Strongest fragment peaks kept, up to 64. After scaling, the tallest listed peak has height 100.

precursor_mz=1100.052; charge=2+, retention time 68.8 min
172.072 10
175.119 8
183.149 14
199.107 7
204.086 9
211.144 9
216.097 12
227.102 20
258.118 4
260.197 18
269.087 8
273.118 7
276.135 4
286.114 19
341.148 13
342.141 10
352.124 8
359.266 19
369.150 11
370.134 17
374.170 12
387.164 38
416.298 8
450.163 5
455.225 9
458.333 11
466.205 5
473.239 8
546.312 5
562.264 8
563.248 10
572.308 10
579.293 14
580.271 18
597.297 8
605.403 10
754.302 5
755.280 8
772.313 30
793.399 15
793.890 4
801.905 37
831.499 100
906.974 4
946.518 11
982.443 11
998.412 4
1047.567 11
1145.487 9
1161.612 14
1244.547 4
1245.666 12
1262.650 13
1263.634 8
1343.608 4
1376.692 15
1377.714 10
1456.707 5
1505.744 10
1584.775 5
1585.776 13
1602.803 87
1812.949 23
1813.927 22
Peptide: unidentified
Precursor neutral mass: 2198.089 Da

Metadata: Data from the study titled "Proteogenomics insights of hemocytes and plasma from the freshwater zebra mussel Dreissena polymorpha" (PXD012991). Taxon: Dreissena polymorpha. The digest was prepared with trypsin. MS used: Q Exactive.